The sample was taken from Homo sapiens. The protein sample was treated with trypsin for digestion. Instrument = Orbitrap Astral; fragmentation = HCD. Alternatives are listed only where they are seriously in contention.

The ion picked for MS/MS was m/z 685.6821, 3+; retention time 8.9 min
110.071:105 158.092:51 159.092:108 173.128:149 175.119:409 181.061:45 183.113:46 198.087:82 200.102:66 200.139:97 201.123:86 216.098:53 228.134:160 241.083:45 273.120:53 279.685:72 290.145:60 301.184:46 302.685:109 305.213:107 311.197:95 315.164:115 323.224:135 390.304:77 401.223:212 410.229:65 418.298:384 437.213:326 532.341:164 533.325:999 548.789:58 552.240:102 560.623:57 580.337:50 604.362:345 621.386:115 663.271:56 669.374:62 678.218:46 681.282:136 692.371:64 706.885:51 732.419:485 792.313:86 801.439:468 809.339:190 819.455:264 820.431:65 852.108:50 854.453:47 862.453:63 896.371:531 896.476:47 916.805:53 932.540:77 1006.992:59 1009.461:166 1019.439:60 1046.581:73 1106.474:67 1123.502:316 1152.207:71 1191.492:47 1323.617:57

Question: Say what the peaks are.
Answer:
- 158.092: y(1)-NH3
- 173.128: int. SL-CO
- 175.119: y(1)
- 183.113: int. SL-H2O
- 198.087: int. QS-H2O
- 200.102: int. AQ
- 200.139: int. LN-CO
- 201.123: int. SL
- 216.098: int. QS
- 228.134: int. LN
- 273.120: y(2)-NH3
- 290.145: y(2)
- 305.213: tag ion
- 315.164: int. SLN
- 390.304: a(1)
- 418.298: b(1)
- 437.213: y(3)
- 533.325: b(2)
- 552.240: y(4)
- 604.362: b(3)
- 663.271: y(5)-H2O
- 681.282: y(5)
- 732.419: b(4)
- 792.313: y(6)-NH3
- 801.439: b(5)-H2O
- 809.339: y(6)
- 819.455: b(5)
- 896.371: y(7)
- 932.540: b(6)
- 1009.461: y(8)
- 1046.581: b(7)
- 1106.474: y(9)-NH3
- 1123.502: y(9)
- 1323.617: y(11)

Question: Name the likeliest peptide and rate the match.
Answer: (+304.21)-LDAQSLNLSQEDFDR (high, 99%)